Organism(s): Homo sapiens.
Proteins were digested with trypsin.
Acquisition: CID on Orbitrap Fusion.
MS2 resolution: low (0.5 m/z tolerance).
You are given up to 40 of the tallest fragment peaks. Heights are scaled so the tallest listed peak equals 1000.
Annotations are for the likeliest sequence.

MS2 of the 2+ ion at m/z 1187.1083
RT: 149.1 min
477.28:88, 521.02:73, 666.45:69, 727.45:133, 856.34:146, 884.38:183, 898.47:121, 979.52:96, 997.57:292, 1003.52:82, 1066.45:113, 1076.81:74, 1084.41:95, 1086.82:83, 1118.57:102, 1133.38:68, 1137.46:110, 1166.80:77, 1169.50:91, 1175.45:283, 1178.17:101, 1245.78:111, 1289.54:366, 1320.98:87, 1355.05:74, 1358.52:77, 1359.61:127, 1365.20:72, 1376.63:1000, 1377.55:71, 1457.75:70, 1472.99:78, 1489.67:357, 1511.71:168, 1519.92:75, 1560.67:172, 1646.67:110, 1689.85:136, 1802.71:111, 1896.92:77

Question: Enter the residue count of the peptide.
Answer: Residues: 19.

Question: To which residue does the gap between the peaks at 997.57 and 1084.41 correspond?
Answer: Observed 86.84, residue mass 87.03, matched to serine (S).

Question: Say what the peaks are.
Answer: y2 (477.28), b6-18 (666.45), y4 (727.45), y5 (856.34), b8 (884.38), b9-18 (979.52), b9 (997.57), y6 (1003.52), b10-18 (1066.45), b10 (1084.41), y17^2+ (1086.82), y7 (1118.57), y18^2+ (1137.46), y8 (1175.45), precursor-18^2+ (1178.17), y9 (1289.54), y10-18 (1358.52), y10-17 (1359.61), y10 (1376.63), y10 isotope (1377.55), y11 (1489.67), y12 (1560.67), b15 (1646.67), y13 (1689.85), y14 (1802.71), b17 (1896.92)

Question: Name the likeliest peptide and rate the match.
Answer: VTEQLIEAISNGDFESYTK[TMT6plex] [99%]

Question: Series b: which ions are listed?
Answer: b8, b9, b10, b15 and b17.